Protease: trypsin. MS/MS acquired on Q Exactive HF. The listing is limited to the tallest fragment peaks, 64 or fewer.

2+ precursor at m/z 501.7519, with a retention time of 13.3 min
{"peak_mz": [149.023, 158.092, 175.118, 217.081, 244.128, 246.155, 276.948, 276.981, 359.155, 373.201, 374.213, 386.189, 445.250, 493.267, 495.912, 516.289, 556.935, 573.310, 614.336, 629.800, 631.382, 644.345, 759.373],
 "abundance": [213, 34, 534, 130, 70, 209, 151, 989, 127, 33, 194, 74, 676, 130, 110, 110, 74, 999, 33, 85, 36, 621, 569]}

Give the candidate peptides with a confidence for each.
AATDAGAAAAGR
How sure: 99%

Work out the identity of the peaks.
175.118 -> y1; 374.213 -> y4; 445.250 -> y5; 516.289 -> y6; 573.310 -> y7; 644.345 -> y8; 759.373 -> y9; 244.128 -> b3; 359.155 -> b4; 158.092 -> y1-NH3; 217.081 -> internal-TD

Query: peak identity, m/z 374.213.
m/z 374.213 corresponds to y4, i.e. the last 4 residues (AAGR), charge 1+.

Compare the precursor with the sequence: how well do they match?
The calculated m/z is 501.7518, so the error is +0.2 ppm.